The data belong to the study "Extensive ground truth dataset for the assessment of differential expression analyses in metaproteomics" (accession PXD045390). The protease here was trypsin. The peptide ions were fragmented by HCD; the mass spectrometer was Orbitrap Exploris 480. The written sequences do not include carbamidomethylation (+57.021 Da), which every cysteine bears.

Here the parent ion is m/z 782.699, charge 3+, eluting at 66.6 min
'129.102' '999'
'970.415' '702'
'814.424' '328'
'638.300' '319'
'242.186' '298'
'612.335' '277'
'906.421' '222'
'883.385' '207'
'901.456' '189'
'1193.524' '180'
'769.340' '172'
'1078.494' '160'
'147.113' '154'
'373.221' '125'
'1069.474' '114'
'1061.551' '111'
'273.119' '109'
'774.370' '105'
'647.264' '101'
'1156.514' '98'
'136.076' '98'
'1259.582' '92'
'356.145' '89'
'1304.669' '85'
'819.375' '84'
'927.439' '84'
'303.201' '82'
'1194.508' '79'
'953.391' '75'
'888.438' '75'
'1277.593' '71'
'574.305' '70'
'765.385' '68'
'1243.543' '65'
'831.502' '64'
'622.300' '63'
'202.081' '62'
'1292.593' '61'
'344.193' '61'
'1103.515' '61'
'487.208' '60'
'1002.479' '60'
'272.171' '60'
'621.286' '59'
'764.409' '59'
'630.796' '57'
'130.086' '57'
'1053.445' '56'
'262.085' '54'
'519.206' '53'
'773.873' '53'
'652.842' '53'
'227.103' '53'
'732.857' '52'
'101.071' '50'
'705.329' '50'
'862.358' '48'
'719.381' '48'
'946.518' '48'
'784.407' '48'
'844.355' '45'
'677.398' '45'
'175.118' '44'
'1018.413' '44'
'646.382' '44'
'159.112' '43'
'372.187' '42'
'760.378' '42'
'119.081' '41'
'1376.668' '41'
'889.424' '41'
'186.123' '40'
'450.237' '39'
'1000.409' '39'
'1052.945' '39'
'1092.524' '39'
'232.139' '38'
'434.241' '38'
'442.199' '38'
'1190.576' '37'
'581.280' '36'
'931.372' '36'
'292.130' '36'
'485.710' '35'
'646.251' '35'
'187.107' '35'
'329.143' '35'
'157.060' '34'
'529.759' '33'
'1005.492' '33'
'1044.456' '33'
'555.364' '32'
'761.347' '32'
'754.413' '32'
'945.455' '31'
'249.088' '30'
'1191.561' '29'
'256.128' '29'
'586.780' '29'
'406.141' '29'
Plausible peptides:
1. LKPEEYQGGTSSVSNMGMM[+15.9949]GVK (0.55)
2. LKPEEYQGGTSSVSNMGM[+15.9949]MGVK (0.40)
Too few site-determining ions to place the modification firmly.
Neutral mass: 2345.075 Da
Peak identities, assuming the first: Imm-Q (101.071) | y1-H2O (129.102) | y1-NH3 (130.086) | Imm-Y (136.076) | y1 (147.113) | b2 (242.186) | y3 (303.201) | int PEE (356.145) | b6-NH3 2+ (372.187) | y8 2+ (442.199) | y4 (450.237) | y9 2+ (485.710) | int PEEY (519.206) | y5 (581.280) | b11-H2O 2+ (586.780) | b12-NH3 2+ (630.796) | y6 (638.300) | int PEEYQ (647.264) | b6 (760.378) | y7 (769.340) | y8 (883.385) | b7 (888.438) | y9-CH4SO (906.421) | b8-H2O (927.439) | b8 (945.455) | y9-NH3 (953.391) | y9 (970.415) | b9 (1002.479) | y20-NH3 2+ (1044.456) | y20 2+ (1052.945) | y20 2+ iso1 (1053.445) | y10 (1069.474) | y11 (1156.514) | b11 (1190.576) | y12 (1243.543) | b12-H2O (1259.582) | b12 (1277.593) | b13 (1376.668)